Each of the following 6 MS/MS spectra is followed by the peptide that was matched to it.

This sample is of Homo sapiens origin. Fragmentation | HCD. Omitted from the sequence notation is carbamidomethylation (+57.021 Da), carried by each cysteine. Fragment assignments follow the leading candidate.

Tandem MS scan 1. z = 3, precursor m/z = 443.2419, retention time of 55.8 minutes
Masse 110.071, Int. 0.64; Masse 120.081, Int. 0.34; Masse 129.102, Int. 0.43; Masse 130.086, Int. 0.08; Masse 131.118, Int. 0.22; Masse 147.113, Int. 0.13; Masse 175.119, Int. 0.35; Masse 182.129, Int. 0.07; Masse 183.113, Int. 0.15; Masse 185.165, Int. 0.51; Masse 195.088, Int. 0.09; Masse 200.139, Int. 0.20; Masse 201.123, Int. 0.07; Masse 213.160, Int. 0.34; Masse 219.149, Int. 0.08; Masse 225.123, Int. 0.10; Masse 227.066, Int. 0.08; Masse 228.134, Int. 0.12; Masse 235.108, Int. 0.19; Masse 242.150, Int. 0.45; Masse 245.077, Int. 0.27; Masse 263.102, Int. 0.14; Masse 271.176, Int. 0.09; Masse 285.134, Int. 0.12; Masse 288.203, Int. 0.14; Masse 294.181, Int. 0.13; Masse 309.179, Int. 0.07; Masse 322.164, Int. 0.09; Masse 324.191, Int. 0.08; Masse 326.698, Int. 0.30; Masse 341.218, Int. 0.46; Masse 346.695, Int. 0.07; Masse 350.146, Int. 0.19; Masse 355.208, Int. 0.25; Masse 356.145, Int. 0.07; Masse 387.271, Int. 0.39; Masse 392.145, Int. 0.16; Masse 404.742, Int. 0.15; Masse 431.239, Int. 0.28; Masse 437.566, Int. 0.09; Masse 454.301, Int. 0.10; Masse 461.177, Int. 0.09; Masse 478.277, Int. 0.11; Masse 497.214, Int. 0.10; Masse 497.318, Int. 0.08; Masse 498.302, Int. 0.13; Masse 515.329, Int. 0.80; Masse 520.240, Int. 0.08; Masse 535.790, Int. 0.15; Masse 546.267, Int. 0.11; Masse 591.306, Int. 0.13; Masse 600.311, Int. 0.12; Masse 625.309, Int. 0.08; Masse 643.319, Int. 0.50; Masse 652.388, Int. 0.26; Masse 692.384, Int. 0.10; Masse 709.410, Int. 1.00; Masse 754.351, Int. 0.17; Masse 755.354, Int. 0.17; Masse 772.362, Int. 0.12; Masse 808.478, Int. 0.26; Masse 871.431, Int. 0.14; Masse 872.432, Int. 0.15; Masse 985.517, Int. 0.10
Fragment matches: y1 +R = 175.119 | y2 +L = 288.203 | y3 +V = 387.271 | y4 +Q = 515.329 | y5 +H = 652.388 | y5²⁺ = 326.698 | y6 +G = 709.410 | y6²⁺ = 355.208 | y7 +V = 808.478 | y7²⁺ = 404.742 | y8²⁺ +F = 478.277 | y9²⁺ +D = 535.790 | y10²⁺ +E = 600.311 | b4 = 520.240 | y2-NH3 = 271.176 | y4-H2O = 497.318 | y4-NH3 = 498.302 | y6-NH3 = 692.384 | y6-NH3²⁺ = 346.695 | y10-H2O²⁺ = 591.306 | b3-NH3 = 356.145 | precursor-NH3³⁺ = 437.566 | internal VL-CO = 185.165 | internal GH = 195.088 | internal QV-CO = 200.139 | internal VL = 213.160 | internal ED-H2O = 227.066 | internal QV = 228.134 | internal DF-CO = 235.108 | internal ED = 245.077 | internal DF = 263.102 | internal QVL = 341.218 | internal EDF = 392.145 | imm H = 110.071 | imm F = 120.081
Potential peptides:
1. KEDFVGHQVLR: 0.99
Mods: none
Backbone bonds with an ion: 10 of 10

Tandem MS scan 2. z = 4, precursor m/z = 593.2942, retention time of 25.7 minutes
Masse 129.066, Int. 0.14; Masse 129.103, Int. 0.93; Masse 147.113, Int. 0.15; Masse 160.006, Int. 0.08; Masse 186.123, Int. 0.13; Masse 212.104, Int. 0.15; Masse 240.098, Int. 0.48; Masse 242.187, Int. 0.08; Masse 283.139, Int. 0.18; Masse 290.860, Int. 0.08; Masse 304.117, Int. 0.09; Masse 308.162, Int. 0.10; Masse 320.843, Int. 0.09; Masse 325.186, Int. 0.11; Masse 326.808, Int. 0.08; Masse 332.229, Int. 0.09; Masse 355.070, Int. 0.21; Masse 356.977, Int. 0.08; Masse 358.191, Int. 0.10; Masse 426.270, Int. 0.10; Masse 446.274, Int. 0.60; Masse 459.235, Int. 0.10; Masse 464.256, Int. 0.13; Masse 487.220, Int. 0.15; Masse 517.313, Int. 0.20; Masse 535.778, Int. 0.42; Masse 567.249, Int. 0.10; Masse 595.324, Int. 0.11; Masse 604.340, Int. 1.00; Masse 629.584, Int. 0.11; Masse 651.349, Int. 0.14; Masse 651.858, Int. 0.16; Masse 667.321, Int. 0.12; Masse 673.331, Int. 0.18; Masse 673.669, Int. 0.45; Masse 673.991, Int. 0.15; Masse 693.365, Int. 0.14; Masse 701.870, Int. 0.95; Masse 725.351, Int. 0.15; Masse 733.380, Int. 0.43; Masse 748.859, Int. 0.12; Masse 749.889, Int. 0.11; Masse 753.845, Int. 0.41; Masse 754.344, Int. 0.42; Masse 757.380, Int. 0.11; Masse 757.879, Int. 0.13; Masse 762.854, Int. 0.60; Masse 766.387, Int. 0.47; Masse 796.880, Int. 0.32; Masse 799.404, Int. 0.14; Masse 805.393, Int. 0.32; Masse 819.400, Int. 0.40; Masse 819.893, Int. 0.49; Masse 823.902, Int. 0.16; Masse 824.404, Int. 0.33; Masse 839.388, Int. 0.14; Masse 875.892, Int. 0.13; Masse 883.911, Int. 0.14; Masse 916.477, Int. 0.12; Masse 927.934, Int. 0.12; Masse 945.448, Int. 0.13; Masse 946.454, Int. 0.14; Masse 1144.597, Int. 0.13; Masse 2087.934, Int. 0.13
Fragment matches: y1 +K = 147.113 | y3 +GK = 332.229 | y4 +N = 446.274 | y5 +A = 517.313 | y6 +S = 604.340 | y7 +E = 733.380 | y12²⁺ = 651.349 | y13²⁺ +T = 701.870 | y14²⁺ +E = 766.387 | y15²⁺ +D = 823.902 | y17²⁺ +NE = 945.448 | y18³⁺ +K = 673.331 | b2 +[Gln->pyro-Glu]-QQ = 240.098 | b5 +LKN = 595.324 | b7 +ED = 839.388 | b13²⁺ = 762.854 | b14²⁺ +L = 819.400 | b15²⁺ +E = 883.911 | y1-H2O = 129.103 | y7-H2O²⁺ = 358.191 | y9-NH3 = 916.477 | y13-NH3²⁺ = 693.365 | y14-H2O²⁺ = 757.380 | y14-NH3²⁺ = 757.879 | b4-NH3 = 464.256 | b13-H2O²⁺ = 753.845 | b13-NH3²⁺ = 754.344 | a2 = 212.104 | a3 = 325.186 | internal GK = 186.123 | internal LK = 242.187 | internal KNED = 487.220
Potential peptides:
1. [Gln->pyro-Glu]-QQLKNEDETDRPSLESANGKK: 0.99
Mods: cyclisation to pyroglutamate on the N-terminus
Backbone bonds with an ion: 15 of 20

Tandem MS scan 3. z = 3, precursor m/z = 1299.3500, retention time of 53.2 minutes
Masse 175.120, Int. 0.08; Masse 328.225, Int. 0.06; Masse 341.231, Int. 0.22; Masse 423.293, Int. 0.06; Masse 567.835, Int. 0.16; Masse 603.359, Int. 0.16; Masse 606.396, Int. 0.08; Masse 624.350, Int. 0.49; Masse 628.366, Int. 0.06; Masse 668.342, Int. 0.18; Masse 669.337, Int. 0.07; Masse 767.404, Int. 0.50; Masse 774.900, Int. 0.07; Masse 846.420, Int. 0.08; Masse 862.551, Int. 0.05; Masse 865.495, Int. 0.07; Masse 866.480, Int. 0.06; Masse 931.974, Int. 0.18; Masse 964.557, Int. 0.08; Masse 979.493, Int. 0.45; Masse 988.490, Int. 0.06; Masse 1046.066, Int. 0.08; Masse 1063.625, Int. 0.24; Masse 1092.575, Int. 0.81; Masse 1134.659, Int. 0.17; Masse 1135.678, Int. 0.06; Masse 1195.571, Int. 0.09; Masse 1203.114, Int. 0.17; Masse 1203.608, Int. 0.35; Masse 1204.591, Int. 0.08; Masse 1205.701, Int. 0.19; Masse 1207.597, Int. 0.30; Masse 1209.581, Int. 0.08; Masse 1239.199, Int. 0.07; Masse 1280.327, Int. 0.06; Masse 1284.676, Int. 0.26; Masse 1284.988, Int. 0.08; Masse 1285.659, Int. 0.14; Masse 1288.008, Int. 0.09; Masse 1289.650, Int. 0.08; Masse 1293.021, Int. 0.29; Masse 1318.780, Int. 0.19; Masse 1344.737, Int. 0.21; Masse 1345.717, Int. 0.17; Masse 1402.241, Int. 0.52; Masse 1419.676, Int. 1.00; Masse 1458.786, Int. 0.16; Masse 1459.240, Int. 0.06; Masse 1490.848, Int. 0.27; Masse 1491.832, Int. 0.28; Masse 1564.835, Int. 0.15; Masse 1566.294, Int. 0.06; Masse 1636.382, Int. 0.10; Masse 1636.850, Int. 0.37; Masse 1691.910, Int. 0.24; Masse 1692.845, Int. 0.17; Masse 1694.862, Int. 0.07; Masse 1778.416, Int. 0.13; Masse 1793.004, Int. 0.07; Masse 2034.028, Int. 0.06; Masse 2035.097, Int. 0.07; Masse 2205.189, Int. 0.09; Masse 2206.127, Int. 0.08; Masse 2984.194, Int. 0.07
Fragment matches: y1 +R = 175.120 | y5 = 668.342 | y6 +V = 767.404 | y8 +PD = 979.493 | y9 +L = 1092.575 | y10 +D = 1207.597 | y12 +PD = 1419.676 | y15²⁺ +GSK = 846.420 | y18²⁺ +NGI = 988.490 | y23²⁺ = 1203.114 | b3 +ALR = 341.231 | b6 +PAD = 624.350 | b8 +IQ = 865.495 | b9 +V = 964.557 | b10 +V = 1063.625 | b11 +A = 1134.659 | b11²⁺ = 567.835 | b12 +A = 1205.701 | b12²⁺ = 603.359 | b13 +L = 1318.780 | b15 +GD = 1490.848 | b22²⁺ = 1046.066 | b28²⁺ = 1344.737 | b29²⁺ +D = 1402.241 | b30²⁺ +L = 1458.786 | b32²⁺ +PD = 1564.835 | precursor-H2O³⁺ = 1293.021 | y23²⁺ 13C = 1203.608
Potential peptides:
1. ALRPADIQVVAALGDSLTAGNGIGSKPDDLPDVTTQYR selected as M+1: 0.90
Mods: none
Backbone bonds with an ion: 19 of 37

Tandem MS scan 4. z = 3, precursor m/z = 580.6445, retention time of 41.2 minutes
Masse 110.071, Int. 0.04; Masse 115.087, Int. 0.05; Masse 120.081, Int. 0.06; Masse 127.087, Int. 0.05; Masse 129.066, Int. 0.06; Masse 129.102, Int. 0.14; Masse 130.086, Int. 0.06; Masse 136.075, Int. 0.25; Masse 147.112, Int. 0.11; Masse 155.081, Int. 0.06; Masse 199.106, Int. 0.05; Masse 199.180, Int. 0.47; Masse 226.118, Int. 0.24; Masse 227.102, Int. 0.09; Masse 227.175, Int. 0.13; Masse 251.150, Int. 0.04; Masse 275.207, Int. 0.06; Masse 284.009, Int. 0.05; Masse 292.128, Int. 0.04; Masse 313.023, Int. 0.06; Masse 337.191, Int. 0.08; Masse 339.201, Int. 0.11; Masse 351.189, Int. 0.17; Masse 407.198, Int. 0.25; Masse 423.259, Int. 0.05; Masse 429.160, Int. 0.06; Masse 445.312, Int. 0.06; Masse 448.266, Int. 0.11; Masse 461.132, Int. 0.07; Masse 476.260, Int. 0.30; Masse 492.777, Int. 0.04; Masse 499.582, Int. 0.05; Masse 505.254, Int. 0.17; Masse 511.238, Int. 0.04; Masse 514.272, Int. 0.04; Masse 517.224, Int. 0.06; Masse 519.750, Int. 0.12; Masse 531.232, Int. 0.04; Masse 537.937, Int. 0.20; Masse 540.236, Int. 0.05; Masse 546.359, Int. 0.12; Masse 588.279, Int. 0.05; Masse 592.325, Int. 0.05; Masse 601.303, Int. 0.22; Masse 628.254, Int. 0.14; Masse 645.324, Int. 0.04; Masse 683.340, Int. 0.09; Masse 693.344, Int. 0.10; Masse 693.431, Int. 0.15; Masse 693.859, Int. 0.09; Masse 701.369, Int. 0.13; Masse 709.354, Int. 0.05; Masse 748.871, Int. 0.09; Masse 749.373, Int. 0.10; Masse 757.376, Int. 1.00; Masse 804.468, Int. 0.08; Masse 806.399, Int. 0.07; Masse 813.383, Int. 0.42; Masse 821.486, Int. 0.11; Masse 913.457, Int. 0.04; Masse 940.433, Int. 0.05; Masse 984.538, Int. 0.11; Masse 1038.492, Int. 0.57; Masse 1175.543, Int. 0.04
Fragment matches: y5 = 514.272 | y6 +S = 601.303 | y8 +PD = 813.383 | y8²⁺ = 407.198 | y10 +PQ = 1038.492 | y10²⁺ = 519.750 | y11 +H = 1175.543 | y11²⁺ = 588.279 | y14²⁺ +PQL = 757.376 | y14³⁺ = 505.254 | b2 +LL = 227.175 | y10-NH3²⁺ = 511.238 | a2 = 199.180 | internal GP-CO = 127.087 | internal GP = 155.081 | internal PQ = 226.118 | internal LH = 251.150 | internal LPQ = 339.201 | internal PQLH = 476.260 | internal PQLHPQ = 701.369 | imm H = 110.071
Potential peptides:
1. LLPQLHPQPDSGPQGR: 0.90
Mods: none
Backbone bonds with an ion: 6 of 15

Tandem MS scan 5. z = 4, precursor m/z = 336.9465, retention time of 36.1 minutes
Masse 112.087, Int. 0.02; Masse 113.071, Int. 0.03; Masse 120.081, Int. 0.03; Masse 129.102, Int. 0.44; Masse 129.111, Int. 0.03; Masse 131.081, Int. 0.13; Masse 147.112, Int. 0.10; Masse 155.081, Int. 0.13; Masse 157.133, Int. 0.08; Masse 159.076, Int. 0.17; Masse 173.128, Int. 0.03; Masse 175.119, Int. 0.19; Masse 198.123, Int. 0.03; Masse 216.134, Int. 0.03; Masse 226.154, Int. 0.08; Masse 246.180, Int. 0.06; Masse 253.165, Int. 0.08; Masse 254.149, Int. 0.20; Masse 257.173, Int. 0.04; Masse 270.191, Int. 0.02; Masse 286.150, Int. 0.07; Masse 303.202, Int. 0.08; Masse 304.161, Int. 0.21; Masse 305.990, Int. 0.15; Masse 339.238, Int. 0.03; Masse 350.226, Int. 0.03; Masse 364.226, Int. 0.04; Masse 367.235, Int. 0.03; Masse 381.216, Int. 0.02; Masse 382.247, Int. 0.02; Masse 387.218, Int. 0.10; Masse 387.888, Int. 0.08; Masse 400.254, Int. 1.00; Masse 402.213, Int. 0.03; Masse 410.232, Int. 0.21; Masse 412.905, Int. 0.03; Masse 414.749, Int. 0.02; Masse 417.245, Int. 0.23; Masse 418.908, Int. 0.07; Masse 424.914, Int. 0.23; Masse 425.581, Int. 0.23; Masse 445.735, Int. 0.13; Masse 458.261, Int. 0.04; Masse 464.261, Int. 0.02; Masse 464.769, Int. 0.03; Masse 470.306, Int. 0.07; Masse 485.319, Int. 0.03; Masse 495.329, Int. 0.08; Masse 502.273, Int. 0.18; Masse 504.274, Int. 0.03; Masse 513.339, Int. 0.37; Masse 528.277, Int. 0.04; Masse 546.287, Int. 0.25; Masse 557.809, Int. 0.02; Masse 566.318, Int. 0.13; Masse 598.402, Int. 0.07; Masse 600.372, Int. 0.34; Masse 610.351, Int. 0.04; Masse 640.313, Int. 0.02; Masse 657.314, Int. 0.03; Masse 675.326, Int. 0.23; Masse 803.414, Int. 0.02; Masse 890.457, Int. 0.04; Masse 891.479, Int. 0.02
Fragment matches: y1 +R = 175.119 | y2 +E = 304.161 | y3 +I = 417.245 | y4 +E = 546.287 | y5 +E = 675.326 | y6²⁺ +K = 402.213 | y7 +S = 890.457 | y7²⁺ = 445.735 | y8²⁺ +L = 502.273 | y9³⁺ +R = 387.218 | y2-H2O = 286.150 | y4-H2O = 528.277 | y5-H2O = 657.314 | internal LSKE = 458.261 | internal RLSK = 485.319 | imm R-NH3 = 112.087
Potential peptides:
1. KGRLSKEEIER: 0.99
Mods: none
Backbone bonds with an ion: 9 of 10

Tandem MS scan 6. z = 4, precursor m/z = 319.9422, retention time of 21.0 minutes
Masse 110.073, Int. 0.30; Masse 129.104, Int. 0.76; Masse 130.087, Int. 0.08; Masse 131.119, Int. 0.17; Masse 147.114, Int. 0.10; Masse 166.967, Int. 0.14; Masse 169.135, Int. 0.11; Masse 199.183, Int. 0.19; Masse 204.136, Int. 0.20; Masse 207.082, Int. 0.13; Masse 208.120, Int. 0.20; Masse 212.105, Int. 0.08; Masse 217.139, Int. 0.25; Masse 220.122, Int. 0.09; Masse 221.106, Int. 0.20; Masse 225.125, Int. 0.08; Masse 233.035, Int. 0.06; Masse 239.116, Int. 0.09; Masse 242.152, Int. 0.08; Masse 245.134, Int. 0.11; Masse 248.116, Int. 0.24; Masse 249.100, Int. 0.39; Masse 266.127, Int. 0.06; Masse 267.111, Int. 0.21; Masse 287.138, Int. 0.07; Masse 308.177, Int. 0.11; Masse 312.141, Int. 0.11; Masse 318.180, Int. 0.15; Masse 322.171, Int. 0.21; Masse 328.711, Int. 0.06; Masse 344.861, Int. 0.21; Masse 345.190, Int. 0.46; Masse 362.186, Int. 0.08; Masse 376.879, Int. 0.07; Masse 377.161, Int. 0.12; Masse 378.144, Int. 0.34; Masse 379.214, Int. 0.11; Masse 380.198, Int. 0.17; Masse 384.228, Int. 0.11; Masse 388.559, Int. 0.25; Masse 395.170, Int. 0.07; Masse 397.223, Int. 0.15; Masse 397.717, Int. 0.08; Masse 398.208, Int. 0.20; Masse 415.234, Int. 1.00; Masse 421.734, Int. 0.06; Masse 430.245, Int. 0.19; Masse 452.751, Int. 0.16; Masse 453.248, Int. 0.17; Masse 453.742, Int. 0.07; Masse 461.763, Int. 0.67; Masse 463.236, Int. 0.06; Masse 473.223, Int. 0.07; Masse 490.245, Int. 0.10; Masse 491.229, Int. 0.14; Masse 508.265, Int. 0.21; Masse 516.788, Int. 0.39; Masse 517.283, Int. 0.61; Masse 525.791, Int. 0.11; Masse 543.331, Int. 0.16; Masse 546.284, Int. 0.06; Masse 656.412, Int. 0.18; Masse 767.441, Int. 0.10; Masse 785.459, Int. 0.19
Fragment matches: y1 +K = 147.114 | y2 +G = 204.136 | y3 +N = 318.180 | y4 +P = 415.234 | y4²⁺ = 208.120 | y5 +K = 543.331 | y6 +L = 656.412 | y6²⁺ = 328.711 | y7 +E = 785.459 | y8²⁺ +H = 461.763 | y8³⁺ = 308.177 | y9²⁺ +Q = 525.791 | y10³⁺ +I = 388.559 | y1-H2O = 129.104 | y1-NH3 = 130.087 | y4-H2O = 397.223 | y4-NH3 = 398.208 | y7-H2O = 767.441 | y7-H2O²⁺ = 384.228 | y8-NH3²⁺ = 453.248 | y9-H2O²⁺ = 516.788 | y9-NH3²⁺ = 517.283 | a2 = 199.183 | internal PN = 212.105 | internal HE-CO = 239.116 | internal IQ = 242.152 | internal HE-H2O = 249.100 | internal QH = 266.127 | internal HE = 267.111 | internal HEL-H2O = 362.186 | internal QHE-H2O = 377.161 | internal IQH = 379.214 | internal HEL = 380.198 | internal QHE = 395.170 | imm H = 110.073
Potential peptides:
1. IIQHELKPNGK: 0.99
Mods: none
Backbone bonds with an ion: 10 of 10